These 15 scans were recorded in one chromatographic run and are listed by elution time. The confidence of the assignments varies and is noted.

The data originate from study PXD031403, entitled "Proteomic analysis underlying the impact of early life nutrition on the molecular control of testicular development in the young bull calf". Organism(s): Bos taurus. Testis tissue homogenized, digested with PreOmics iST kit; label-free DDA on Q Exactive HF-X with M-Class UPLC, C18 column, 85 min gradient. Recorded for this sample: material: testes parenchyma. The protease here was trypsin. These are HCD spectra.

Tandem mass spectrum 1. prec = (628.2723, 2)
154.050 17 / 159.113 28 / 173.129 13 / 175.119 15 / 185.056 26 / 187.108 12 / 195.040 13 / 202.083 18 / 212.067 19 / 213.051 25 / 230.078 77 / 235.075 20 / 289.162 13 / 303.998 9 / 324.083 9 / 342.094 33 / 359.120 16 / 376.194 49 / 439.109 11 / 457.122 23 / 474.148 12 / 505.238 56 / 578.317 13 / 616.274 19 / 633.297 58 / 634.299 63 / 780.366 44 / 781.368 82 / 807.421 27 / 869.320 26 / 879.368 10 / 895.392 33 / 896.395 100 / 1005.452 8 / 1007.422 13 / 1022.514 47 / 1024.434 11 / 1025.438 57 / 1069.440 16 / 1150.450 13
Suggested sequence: SVTVDSM(ox)DEEK
Chance of being right: 0.60
Other candidates: none of these (prob. 0.40)
Annotation:
159.11: a2
187.11: b2
869.32: y7
1069.44: y9
Likely also present: DNEDFQESNR (2+, m/z 627.25): y1 175.12, b2 230.08, y2 289.16, b3 359.12, y3 376.19, b4 474.15, y4 505.24, y5 633.30, y6 780.37, y7 895.39, y8 1024.43

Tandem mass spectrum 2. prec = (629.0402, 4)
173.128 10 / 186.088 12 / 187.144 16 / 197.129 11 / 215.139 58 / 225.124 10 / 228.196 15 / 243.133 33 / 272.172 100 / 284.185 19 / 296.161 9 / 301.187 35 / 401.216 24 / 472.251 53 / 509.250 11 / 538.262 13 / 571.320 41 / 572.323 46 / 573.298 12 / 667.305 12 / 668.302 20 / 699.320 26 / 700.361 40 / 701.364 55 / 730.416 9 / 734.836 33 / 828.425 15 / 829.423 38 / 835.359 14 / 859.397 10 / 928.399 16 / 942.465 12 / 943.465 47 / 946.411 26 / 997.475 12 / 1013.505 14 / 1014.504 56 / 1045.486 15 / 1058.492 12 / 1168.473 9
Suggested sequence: LEERSEDSVAGSGAEHAASEAEPGK
Chance of being right: 0.60
Other candidates: none of these (prob. 0.40)
Annotation:
215.14: a2
225.12: b2-H2O
243.13: b2
301.19: y3
699.32: y15 2+
734.84: y16 2+
928.40: b8-H2O
946.41: b8
1045.49: b9

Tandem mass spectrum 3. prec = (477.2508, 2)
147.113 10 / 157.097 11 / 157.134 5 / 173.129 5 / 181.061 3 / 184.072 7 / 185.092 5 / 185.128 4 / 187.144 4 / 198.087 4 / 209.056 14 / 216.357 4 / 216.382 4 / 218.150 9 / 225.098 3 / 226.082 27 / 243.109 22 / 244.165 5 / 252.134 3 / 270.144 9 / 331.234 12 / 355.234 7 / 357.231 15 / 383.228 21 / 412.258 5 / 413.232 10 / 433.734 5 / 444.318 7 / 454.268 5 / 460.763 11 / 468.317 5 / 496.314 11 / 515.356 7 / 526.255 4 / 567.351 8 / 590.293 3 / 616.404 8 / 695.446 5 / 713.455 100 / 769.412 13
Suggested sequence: SPPEDALPK
Chance of being right: 0.90
Modifications: none; Formula: C42H68N10O15; Precursor mass error: +0.5 ppm; Matched intensity: 12%; Source protein: Regulator of chromosome condensation (RCC1, A0A3Q1LX10)
Annotation:
147.11: y1
157.10: a2
185.09: b2
244.17: y2
433.73: y8 2+
769.41: y7

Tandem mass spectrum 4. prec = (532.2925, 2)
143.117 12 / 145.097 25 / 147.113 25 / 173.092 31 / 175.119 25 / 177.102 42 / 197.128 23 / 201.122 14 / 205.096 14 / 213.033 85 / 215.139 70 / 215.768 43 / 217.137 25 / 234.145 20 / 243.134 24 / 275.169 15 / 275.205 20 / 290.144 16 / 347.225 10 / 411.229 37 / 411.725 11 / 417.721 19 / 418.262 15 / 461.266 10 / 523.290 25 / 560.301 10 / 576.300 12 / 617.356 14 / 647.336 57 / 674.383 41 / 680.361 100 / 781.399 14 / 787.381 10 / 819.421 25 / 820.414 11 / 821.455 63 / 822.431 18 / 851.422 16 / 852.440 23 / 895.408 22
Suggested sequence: EIFGGVADKK
Chance of being right: 0.99
Modifications: none; Formula: C48H78N12O15; Precursor mass error: -0.5 ppm; Matched intensity: 30%; Source protein: Myoferlin (MYOF, F1N3I4)
Annotation:
147.11: y1
215.14: a2
243.13: b2
275.21: y2
411.23: y8 2+
461.27: y4
523.29: parent-H2O 2+
617.36: y6
674.38: y7
821.46: y8

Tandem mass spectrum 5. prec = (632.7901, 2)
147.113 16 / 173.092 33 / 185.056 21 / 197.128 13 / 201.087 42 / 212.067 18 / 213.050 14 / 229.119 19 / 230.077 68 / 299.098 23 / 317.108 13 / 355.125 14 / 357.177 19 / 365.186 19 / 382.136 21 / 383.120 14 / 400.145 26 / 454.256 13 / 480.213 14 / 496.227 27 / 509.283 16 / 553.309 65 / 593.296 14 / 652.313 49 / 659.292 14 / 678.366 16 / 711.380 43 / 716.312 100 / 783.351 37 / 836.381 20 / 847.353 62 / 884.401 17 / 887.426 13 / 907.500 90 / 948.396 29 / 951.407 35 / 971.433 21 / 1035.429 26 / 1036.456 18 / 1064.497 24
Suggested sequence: AELDNELM(ox)EGK
Chance of being right: 0.99
Modifications: oxidation on M8; Formula: C51H85N13O22S; Precursor mass error: +0.3 ppm; Matched intensity: 17%
Annotation:
147.11: y1
173.09: a2
201.09: b2
480.21: y4
593.30: y5
836.38: y7
951.41: y8
1064.50: y9
Likely also present: DNSTMGYMM(ox)AK (2+, m/z 632.75): b2 230.08, b3 317.11, y3 365.19, y4 496.23, y5 659.29, y6 716.31, y7 847.35, y8 948.40, y9 1035.43

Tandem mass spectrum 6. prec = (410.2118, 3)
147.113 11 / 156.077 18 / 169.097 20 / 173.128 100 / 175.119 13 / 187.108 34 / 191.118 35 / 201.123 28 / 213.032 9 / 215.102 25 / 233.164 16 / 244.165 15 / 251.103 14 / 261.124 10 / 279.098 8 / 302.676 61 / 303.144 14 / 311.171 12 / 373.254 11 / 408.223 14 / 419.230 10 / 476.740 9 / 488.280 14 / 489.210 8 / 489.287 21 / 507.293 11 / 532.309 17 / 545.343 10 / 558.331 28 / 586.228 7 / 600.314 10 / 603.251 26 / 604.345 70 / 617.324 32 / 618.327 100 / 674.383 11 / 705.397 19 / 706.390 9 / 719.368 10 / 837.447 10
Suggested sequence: IYDYEELRK
Chance of being right: 0.90
Modifications: none; Formula: C56H85N13O18; Precursor mass error: +0.0 ppm; Matched intensity: 7%; Source protein: Caspase-8 (CASP8, Q2LGB8)
Annotation:
147.11: y1
419.23: y6 2+
476.74: y7 2+
545.34: y4
674.38: y5
837.45: y6

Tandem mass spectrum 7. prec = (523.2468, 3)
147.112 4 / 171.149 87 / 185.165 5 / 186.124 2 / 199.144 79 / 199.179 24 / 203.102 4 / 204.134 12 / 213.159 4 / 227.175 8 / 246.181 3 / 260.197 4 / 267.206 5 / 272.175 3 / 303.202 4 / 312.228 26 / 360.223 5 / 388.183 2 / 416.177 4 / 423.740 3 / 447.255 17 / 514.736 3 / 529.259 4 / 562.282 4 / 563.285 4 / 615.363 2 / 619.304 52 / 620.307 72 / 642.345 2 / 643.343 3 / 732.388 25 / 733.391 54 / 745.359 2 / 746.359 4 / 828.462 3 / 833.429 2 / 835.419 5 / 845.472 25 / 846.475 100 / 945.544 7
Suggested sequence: TETTHYPESFDLK
Chance of being right: 0.65
Other candidates: none of these (prob. 0.35)
Annotation:
147.11: y1
203.10: a2
260.20: y2
835.42: y7

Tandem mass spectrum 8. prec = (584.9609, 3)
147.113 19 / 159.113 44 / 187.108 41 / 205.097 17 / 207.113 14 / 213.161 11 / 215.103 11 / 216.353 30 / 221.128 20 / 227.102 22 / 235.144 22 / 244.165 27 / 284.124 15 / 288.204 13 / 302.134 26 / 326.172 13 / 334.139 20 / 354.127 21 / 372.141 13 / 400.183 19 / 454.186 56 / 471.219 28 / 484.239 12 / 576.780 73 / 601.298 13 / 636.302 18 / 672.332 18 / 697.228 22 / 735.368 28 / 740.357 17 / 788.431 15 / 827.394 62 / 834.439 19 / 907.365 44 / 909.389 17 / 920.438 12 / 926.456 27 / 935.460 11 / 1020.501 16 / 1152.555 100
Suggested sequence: VSVDSLPEVSTEEHPK
Chance of being right: 0.90
Modifications: none; Formula: C75H121N19O29; Precursor mass error: +1.8 ppm; Matched intensity: 45%; Source protein: MAP7 domain containing 3 (A0AAA9RTL1)
Annotation:
147.11: y1
159.11: a2
187.11: b2
244.17: y2
284.12: SVD-H2O internal
302.13: SVD internal
326.17: PEV internal
576.78: y10 2+
740.36: y6
827.39: y7
926.46: y8
1152.56: y10

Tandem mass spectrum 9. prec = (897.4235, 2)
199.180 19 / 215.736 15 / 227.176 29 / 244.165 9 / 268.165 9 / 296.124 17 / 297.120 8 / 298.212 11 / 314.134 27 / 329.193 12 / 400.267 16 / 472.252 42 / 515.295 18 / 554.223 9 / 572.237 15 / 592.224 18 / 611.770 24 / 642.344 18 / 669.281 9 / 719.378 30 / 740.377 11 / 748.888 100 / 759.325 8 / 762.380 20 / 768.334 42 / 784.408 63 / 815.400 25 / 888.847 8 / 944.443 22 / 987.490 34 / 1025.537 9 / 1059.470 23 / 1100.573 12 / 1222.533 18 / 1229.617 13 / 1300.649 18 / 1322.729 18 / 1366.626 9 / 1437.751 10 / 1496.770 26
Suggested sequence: EQGLSYEPQPPYTER
Chance of being right: 0.60
Other candidates: none of these (prob. 0.40)
Annotation:
297.12: b3-H2O
762.38: y6
987.49: y8
1366.63: y11
Likely also present: LIAPVAEEETRIPNNK (2+, m/z 897.49): b2 227.18, b3 298.21, y4 472.25, y9 1100.57, y10 1229.62, y11 1300.65, b12 1322.73, y13 1496.77

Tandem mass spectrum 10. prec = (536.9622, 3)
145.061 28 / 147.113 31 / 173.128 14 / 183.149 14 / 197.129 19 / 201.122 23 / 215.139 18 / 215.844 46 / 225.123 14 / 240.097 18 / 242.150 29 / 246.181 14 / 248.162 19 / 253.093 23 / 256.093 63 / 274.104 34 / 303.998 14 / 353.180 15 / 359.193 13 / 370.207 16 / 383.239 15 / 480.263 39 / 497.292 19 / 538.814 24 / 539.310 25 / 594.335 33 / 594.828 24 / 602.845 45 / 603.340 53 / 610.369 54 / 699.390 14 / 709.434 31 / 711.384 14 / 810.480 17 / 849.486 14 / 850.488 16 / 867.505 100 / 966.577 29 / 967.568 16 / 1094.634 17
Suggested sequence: GSEIQQVGTVLNHVK
Chance of being right: 0.99
Modifications: none; Formula: C69H117N21O23; Precursor mass error: +1.0 ppm; Matched intensity: 68%; Source protein: Nesprin-2 (SYNE2, F1MF78)
Annotation:
145.06: b2
147.11: y1
173.13: TV-CO internal
201.12: TV internal
242.15: IQ internal
246.18: y2
256.09: b3-H2O
274.10: b3
370.21: IQQ internal
383.24: y3
480.26: y4-NH3
538.81: y10-H2O 2+
539.31: y10-NH3 2+
602.85: y11-H2O 2+
603.34: y11-NH3 2+
610.37: y5
709.43: y6
810.48: y7
849.49: y8-H2O
850.49: y8-NH3
867.51: y8
966.58: y9
1094.63: y10

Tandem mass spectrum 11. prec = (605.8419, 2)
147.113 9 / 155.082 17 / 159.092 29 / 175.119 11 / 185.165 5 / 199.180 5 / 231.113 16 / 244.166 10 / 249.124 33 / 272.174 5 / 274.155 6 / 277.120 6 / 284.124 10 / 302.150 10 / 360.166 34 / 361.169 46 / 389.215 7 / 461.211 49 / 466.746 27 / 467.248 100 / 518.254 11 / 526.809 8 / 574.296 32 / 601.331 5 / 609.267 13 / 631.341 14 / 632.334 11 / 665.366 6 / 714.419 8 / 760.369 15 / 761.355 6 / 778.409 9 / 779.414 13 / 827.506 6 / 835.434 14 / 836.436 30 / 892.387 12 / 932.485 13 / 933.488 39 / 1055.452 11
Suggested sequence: TGPQLLELSPR
Chance of being right: 0.90
Modifications: none; Formula: C53H91N15O17; Precursor mass error: -2.1 ppm; Matched intensity: 6%; Source protein: Dystonin (DST, A0AAA9SCC2)
Annotation:
175.12: y1
272.17: y2
526.81: y9 2+
601.33: y5
714.42: y6
827.51: y7
Likely also present: EFPGFLENQK (2+, m/z 604.80): y1 147.11, b2 277.12, y3 389.22, y5 631.34, y6 778.41, y7 835.43, y8 932.49

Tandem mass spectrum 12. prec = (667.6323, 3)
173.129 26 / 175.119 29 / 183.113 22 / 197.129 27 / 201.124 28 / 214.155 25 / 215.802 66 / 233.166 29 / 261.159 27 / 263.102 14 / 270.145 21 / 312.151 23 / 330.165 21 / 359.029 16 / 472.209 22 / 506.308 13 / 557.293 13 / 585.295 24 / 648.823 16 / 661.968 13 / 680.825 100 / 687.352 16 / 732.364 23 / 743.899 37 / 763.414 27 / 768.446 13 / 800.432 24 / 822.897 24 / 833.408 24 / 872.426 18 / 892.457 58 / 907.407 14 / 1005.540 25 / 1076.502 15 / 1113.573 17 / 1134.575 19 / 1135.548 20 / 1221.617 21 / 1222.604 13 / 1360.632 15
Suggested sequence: QIFDEYENETFLC(cam)HR
Chance of being right: 0.90
Modifications: carbamidomethylation on C13; Formula: C88H125N23O29S; Precursor mass error: +0.8 ppm; Matched intensity: 18%
Annotation:
175.12: y1
214.16: a2
472.21: y3
585.30: y4
661.97: parent-NH3 3+
732.36: y5
833.41: y6
1076.50: y8
Likely also present: ISEIEDAAFLAR (2+, m/z 667.85): b2 201.12, b3 330.17, y4 506.31, y7 763.41, y8 892.46, y9 1005.54, y10 1134.58, y11 1221.62

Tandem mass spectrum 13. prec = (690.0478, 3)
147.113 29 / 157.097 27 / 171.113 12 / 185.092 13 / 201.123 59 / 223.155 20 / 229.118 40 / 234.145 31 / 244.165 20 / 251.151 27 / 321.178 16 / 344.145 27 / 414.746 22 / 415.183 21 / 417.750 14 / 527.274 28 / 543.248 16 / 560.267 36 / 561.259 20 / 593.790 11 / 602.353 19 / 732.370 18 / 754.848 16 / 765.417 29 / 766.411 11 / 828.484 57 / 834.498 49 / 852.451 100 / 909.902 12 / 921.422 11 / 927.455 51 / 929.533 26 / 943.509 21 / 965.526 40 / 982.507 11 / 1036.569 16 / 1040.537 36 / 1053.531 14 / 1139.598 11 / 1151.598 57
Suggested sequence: DVIREGAGELVTPDASVLVK
Chance of being right: 0.90
Modifications: none; Formula: C90H154N24O31; Precursor mass error: +0.2 ppm; Matched intensity: 21%; Source protein: Inactive peptidyl-prolyl cis-trans isomerase FKBP6 (FKBP6, A6QQ71)
Annotation:
147.11: y1
414.75: y8 2+
828.48: y8
927.46: b9
929.53: y9
1040.54: b10
1139.60: b11

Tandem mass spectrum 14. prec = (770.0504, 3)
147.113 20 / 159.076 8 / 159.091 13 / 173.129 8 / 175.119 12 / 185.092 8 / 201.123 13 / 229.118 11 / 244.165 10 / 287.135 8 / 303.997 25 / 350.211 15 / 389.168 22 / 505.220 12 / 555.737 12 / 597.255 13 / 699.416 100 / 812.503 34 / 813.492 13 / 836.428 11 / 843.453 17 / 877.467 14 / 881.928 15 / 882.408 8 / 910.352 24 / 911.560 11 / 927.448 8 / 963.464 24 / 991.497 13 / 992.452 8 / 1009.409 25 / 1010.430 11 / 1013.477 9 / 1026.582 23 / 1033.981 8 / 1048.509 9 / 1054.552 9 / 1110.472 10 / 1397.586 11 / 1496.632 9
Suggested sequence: HLDGEDENVTTADVIPSNLLR
Chance of being right: 0.90
Modifications: none; Formula: C97H158N28O37; Precursor mass error: -2.1 ppm; Matched intensity: 63%; Source protein: M-phase phosphoprotein 8 (MPHOSPH8, A0AAA9SNL2)
Annotation:
173.13: VT-CO internal
175.12: y1
185.09: PS internal
201.12: VT internal
229.12: LD internal
350.21: y6 2+
389.17: TTAD internal
505.22: b9 2+
555.74: b10 2+
597.26: b11-H2O 2+
699.42: y6
812.50: y7
910.35: b8
911.56: y8
963.46: y18-NH3 2+
1009.41: b9
1026.58: y9
1110.47: b10
1397.59: b13
1496.63: b14

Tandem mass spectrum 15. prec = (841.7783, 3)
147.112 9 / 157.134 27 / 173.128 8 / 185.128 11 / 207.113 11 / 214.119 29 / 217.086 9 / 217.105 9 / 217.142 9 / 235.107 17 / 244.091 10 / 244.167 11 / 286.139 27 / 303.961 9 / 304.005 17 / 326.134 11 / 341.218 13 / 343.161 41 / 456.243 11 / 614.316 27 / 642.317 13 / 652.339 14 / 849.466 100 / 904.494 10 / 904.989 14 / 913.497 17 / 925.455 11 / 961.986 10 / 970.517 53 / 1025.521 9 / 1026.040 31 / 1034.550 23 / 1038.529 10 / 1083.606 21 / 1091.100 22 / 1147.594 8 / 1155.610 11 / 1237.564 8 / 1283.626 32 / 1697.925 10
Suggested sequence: VNELQNQPLELDVMLRNEQLK
Chance of being right: 0.90
Modifications: none; Formula: C108H183N31O36S; Precursor mass error: -1.3 ppm; Matched intensity: 55%; Source protein: Nesprin-2 (SYNE2, F1MF78)
Annotation:
147.11: y1
214.12: b2
244.09: NE internal
326.13: b3-NH3
343.16: b3
456.24: b4
614.32: y5-NH3
849.47: y14 2+
904.49: y15-H2O 2+
904.99: y15-NH3 2+
913.50: y15 2+
970.52: y16 2+
1026.04: y17-NH3 2+
1034.55: y17 2+
1155.61: y19 2+
1697.93: y14